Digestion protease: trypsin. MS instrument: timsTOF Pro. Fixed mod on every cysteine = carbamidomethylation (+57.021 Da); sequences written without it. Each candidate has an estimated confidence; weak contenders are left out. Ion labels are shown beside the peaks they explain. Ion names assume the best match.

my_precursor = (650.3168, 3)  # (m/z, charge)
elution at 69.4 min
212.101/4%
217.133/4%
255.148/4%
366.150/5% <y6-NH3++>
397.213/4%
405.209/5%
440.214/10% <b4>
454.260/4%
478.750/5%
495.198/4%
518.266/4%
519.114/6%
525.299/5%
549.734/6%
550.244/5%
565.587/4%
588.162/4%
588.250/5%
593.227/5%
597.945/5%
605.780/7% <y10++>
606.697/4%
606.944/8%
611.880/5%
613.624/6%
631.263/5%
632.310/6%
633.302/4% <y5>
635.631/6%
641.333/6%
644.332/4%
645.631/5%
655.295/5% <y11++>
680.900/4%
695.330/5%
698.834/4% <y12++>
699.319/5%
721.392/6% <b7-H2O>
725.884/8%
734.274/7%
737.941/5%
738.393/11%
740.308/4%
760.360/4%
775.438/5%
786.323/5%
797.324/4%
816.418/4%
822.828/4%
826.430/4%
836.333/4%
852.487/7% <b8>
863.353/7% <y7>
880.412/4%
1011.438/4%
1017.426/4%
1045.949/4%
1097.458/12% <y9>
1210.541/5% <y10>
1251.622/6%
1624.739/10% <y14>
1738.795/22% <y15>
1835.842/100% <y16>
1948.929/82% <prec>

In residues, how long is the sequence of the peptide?
17 residues.

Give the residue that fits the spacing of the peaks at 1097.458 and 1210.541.
The difference is 113.083, which corresponds to leucine or isoleucine (L/I), residue mass 113.084.

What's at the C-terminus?
Lysine, symbol K.

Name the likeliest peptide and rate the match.
IPNDISVISFDDHDSFK, secure, 99%